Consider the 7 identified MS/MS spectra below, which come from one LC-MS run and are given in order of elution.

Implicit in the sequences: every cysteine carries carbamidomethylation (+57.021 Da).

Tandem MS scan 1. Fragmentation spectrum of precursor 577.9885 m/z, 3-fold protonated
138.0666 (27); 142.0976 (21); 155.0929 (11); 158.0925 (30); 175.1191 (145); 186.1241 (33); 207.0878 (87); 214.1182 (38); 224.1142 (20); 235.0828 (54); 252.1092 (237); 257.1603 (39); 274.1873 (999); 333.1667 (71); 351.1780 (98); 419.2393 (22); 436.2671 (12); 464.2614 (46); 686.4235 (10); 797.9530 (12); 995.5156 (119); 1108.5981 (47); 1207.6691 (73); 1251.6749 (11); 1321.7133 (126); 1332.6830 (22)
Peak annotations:
| m/z | ion |
|---|---|
| 274.1873 | y2 |
| 252.1092 | b2 |
| 175.1191 | y1 |
| 351.1780 | b3 |
| 333.1667 | b3-H2O |
| 235.0828 | b2-NH3 |
| 464.2614 | b4 |
| 257.1603 | y2-NH3 |
| 214.1182 | int(NV) |
| 186.1241 | int(NV-CO) |
| 158.0925 | y1-NH3 |
| 224.1142 | a2 |
| 436.2671 | a4 |
| 797.9530 | y14^2 |
| 1251.6749 | y11-NH3 |
| 686.4235 | y6 |
Peptide: HNVIPERAEALIDVR
Probability: 0.99
Modified residues: none
Share of listed intensity explained: 77%

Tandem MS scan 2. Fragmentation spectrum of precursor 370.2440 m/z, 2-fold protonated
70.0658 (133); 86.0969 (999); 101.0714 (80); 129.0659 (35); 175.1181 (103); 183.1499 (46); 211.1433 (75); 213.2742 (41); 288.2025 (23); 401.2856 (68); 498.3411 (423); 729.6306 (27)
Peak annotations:
| m/z | ion |
|---|---|
| 86.0969 | immonium L/I |
| 498.3411 | y4 |
| 70.0658 | immonium P |
| 175.1181 | y1 |
| 101.0714 | a2 |
| 211.1433 | int(IP) |
| 401.2856 | y3 |
| 183.1499 | int(IP-CO) |
| 129.0659 | b2 |
| 288.2025 | y2 |
Peptide: GAIPIIR
Probability: 0.85
Alternative assignments: GALPLLR - 0.10
Modified residues: none
Share of listed intensity explained: 97%

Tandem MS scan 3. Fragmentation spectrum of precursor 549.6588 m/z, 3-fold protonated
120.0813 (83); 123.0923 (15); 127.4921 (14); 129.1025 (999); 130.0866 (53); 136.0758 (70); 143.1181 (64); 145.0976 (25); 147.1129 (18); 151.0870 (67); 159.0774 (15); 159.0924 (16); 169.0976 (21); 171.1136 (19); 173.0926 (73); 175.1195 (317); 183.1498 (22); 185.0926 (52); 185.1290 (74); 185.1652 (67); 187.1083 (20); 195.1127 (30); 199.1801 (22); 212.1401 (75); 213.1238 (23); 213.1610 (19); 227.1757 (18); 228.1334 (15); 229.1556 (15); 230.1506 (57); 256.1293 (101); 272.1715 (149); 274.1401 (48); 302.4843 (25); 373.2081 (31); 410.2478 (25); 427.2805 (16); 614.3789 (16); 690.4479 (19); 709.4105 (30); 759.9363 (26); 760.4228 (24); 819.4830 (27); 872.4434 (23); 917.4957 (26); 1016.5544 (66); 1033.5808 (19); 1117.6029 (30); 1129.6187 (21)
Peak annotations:
| m/z | ion |
|---|---|
| 175.1195 | y1 |
| 256.1293 | int(TTA-H2O) |
| 120.0813 | immonium F |
| 212.1401 | b2-H2O |
| 1016.5544 | y8-NH3 |
| 230.1506 | b2 |
| 274.1401 | int(TTA) |
| 373.2081 | int(TTAV) |
| 709.4105 | y12^2 |
| 819.4830 | y6 |
| 759.9363 | y13^2 |
| 917.4957 | y7-NH3 |
| 410.2478 | y6^2 |
| 213.1238 | b2-NH3 |
| 690.4479 | y5 |
| 1033.5808 | y8 |
| 427.2805 | y3-NH3 |
| 614.3789 | b6 |
Peptide: KTTAVIVDEFVLRR
Probability: 0.90
Modified residues: none
Share of listed intensity explained: 32%

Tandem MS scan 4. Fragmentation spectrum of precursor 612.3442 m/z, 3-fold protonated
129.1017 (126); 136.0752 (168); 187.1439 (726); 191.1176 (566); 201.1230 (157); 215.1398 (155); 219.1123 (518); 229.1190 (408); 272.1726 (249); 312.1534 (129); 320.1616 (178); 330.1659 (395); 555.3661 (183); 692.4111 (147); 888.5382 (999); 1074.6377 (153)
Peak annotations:
| m/z | ion |
|---|---|
| 888.5382 | y8 |
| 187.1439 | int(TL-CO) |
| 191.1176 | a2 |
| 219.1123 | b2 |
| 229.1190 | int(LD) |
| 330.1659 | int(TLD) |
| 272.1726 | y2 |
| 555.3661 | y5 |
| 320.1616 | b3 |
| 201.1230 | int(LD-CO) |
| 215.1398 | int(TL) |
| 692.4111 | y6 |
| 312.1534 | int(TLD-H2O) |
Peptide: FATLDLTGQPVHAVIPR
Probability: 0.90
Modified residues: none
Share of listed intensity explained: 92%

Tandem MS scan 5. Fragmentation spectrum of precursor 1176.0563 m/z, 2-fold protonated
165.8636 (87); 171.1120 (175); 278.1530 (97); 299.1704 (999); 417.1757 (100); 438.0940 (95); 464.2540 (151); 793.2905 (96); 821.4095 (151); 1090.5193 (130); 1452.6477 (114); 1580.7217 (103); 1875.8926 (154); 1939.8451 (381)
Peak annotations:
| m/z | ion |
|---|---|
| 299.1704 | b3 |
| 1939.8451 | y21 |
| 171.1120 | b2 |
| 464.2540 | y4 |
| 821.4095 | y9 |
| 1090.5193 | y12 |
| 1452.6477 | y16 |
| 1580.7217 | y18 |
| 417.1757 | int(PDFG) |
| 278.1530 | y2 |
Peptide: VAQLPDFGAGAM[Oxidation]SGPDGGSGVSVMK
Probability: 0.90
Modified residues: oxidation on M12
Share of listed intensity explained: 85%

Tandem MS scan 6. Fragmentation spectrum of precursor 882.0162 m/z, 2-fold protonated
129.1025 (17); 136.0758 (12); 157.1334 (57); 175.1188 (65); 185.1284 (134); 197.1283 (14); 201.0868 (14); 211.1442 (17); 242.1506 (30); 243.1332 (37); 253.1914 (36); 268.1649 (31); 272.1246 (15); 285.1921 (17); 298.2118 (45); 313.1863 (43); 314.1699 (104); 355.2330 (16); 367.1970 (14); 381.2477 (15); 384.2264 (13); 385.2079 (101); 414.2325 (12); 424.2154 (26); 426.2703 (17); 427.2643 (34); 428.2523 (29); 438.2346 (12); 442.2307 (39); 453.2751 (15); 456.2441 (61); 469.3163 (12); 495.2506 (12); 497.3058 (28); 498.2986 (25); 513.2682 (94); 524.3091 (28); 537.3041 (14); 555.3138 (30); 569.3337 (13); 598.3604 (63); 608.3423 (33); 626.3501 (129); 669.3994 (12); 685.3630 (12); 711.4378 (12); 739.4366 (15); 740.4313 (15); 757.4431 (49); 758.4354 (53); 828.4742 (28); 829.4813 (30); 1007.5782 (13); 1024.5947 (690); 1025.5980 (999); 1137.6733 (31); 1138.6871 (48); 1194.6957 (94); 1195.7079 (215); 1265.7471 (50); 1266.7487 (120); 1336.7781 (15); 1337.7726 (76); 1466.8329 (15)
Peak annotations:
| m/z | ion |
|---|---|
| 1024.5947 | y9 |
| 185.1284 | b2 |
| 626.3501 | b7 |
| 314.1699 | int(ALE) |
| 385.2079 | int(ALEA) |
| 1194.6957 | y11 |
| 175.1188 | y1 |
| 598.3604 | a7 |
| 157.1334 | a2 |
| 1265.7471 | y12 |
| 757.4431 | y6 |
| 298.2118 | b3 |
| 313.1863 | int(AAGI) |
| 608.3423 | b7-H2O |
| 268.1649 | int(GIP) |
| 1137.6733 | y10 |
| 242.1506 | int(AGI) |
| 828.4742 | y7 |
| 498.2986 | b5 |
| 739.4366 | b8 |
| 272.1246 | int(EAA) |
| 381.2477 | int(IPVA) |
| 1336.7781 | y13 |
| 569.3337 | b6 |
| 1007.5782 | y9-NH3 |
| 711.4378 | a8 |
Peptide: IALEAAGIPVAPWVTVR
Probability: 0.99
Modified residues: none
Share of listed intensity explained: 46%

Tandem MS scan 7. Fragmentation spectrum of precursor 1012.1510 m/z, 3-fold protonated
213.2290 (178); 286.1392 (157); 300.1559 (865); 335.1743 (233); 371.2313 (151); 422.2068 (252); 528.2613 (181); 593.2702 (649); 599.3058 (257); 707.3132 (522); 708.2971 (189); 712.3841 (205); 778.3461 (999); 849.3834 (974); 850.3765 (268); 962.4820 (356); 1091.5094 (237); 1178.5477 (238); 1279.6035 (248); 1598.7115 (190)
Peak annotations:
| m/z | ion |
|---|---|
| 778.3461 | y8 |
| 849.3834 | y9 |
| 300.1559 | b3 |
| 593.2702 | y6 |
| 707.3132 | y7 |
| 962.4820 | y10 |
| 599.3058 | b6 |
| 422.2068 | y4 |
| 1279.6035 | y13 |
| 1178.5477 | y12 |
| 1091.5094 | y11 |
| 335.1743 | y3 |
| 712.3841 | b7 |
| 528.2613 | b5 |
| 286.1392 | int(DLG) |
Peptide: GELVEAIQDLGAAGISCATSELAANGNSGMK
Probability: 0.90
Modified residues: only the fixed ones
Share of listed intensity explained: 87%

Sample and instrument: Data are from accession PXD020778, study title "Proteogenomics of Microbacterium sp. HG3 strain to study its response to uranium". Material from Microbacterium sp. was analysed. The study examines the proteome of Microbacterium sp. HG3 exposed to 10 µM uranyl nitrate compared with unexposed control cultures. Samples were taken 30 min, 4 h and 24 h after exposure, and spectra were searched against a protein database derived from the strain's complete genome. Sample details: strain: HG3. Digested with trypsin. Measurements were performed with Q Exactive HF as the instrument.